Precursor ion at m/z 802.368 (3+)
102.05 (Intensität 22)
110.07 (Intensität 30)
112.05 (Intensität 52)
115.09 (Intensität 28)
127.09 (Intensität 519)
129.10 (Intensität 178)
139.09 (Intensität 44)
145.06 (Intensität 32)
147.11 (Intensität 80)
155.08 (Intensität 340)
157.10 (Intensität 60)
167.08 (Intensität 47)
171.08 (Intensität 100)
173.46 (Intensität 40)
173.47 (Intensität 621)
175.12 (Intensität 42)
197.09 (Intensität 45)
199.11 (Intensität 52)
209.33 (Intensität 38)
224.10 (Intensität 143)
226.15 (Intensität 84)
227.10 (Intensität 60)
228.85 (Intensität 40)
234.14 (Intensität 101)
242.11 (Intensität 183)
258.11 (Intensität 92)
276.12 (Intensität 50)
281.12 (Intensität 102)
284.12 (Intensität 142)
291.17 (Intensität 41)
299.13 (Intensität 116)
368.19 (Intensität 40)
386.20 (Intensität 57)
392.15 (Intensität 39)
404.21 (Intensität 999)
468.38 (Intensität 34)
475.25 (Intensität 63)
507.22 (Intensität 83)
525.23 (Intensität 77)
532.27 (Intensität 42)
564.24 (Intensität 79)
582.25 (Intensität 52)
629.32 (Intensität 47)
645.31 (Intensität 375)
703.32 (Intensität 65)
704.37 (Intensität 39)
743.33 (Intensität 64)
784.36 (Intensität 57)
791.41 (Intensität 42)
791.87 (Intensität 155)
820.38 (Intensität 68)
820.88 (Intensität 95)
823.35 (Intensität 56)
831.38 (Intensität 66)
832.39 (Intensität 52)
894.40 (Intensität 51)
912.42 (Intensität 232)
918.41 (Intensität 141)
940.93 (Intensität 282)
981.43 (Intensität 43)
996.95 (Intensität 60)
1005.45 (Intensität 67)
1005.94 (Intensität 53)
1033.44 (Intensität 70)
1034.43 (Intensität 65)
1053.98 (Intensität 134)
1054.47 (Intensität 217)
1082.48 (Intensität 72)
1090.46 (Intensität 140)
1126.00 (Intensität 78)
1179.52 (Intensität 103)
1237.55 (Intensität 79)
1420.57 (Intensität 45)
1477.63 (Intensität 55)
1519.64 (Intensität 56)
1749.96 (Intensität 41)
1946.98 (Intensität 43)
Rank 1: GPSGPQGPGGPPGPKGNS[Phospho]GEPGAPGSK - 90%
Formula: C98H154N31O38P
Matched intensity: 31%
Bonds covered: 7 of 26
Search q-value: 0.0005
Organism: Homo sapiens
Observed mass: 2404.082 Da
Stretches of unproven order: G1-P2, Q6-P24
Identified fragments:
imm E 102.05
a2 127.09
y1-H2O 129.10
y1 147.11
b2 155.08
b3-H2O 224.10
y2 234.14
b3 242.11
b4-H2O 281.12
GEP internal 284.12
y3 291.17
b4 299.13
b6-NH3 507.22
b7-NH3 564.24
b19-H2O²⁺ 823.35
y22-NH3²⁺ 996.95
y22²⁺ 1005.45
y23²⁺ 1053.98
y24²⁺ 1082.48
y25²⁺ 1126.00

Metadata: Sampled organism(s): Homo sapiens. Protease: trypsin. For these measurements the instrument was Orbitrap Fusion and fragmentation was done by HCD.